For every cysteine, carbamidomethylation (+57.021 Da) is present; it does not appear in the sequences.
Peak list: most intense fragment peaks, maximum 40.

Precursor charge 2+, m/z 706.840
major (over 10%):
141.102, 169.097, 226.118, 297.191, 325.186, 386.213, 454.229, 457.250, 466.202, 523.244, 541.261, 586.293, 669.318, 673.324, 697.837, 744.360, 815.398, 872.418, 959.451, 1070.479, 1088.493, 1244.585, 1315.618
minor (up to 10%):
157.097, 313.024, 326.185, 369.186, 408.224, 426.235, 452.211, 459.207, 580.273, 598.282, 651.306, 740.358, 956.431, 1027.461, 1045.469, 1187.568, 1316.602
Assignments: 141.102 a2+, 157.097 int. GV, 169.097 b2+, 226.118 b3+, 297.191 a4+, 325.186 b4+, 369.186 y4-NH3+, 386.213 y4+, 426.235 a5+, 454.229 b5+, 457.250 y5+, 523.244 b6-H2O+, 541.261 b6+, 580.273 b7-H2O+, 586.293 y6+, 598.282 b7+, 651.306 b8-H2O+, 669.318 b8+, 673.324 y7+, 697.837 precursor-H2O++, 740.358 b9+, 744.360 y8+, 815.398 y9+, 872.418 y10+, 956.431 b11+, 959.451 y11+, 1027.461 b12+, 1070.479 y12-H2O+, 1088.493 y12+, 1187.568 y13+, 1244.585 y14+, 1315.618 y15+
Ranking:
#1 PAGVESGAASEAPGGR (0.99)
Modified residues: none
Calculated monoisotopic mass: 1411.6692 Da
Bond coverage: 12 of 15
Measured neutral mass: 1411.665 Da
Stretches of unproven order: P13-R16

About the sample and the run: The sample was prepared from Homo sapiens. Fragmentation technique: HCD.